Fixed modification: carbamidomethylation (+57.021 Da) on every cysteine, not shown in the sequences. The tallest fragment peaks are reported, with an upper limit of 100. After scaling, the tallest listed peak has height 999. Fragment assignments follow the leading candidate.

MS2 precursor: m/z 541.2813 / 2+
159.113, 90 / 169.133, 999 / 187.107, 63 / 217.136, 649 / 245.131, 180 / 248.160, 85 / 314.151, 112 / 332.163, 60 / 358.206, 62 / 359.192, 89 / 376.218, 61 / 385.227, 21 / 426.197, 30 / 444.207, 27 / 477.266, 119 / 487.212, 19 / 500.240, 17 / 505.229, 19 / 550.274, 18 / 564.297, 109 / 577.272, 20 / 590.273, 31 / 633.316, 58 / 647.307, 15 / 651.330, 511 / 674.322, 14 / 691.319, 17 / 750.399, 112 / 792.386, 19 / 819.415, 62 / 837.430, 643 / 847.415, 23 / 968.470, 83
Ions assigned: 248.160 y2 +TK, 376.218 y3 +Q, 477.266 y4 +T, 564.297 y5 +S, 651.330 y6 +S, 750.399 y7 +V, 837.430 y8 +S, 968.470 y9 +M, 245.131 b2 +LM, 332.163 b3 +S, 358.206 y3-H2O, 359.192 y3-NH3, 633.316 y6-H2O, 819.415 y8-H2O, 314.151 b3-H2O, 217.136 a2, 159.113 int. SV-CO, 187.107 int. SV
Proposed sequence: LMSVSSTQTK (secure, 99%)
Monoisotopic mass: 1080.5485 Da | Precursor error: -0.4 ppm | Matched intensity: 71% | Cleavages seen: 8 of 9 | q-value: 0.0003 | Source protein: Apolipoprotein B-100 (apoba, A0A1S3SQ44) | Protein's organism: Salmo salar

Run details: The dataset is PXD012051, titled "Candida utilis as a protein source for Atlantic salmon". The sample was prepared from Salmo salar. Sample conditions: material: blood plasma. The peptides come from proteins digested with trypsin. Note that the instrument was Q Exactive.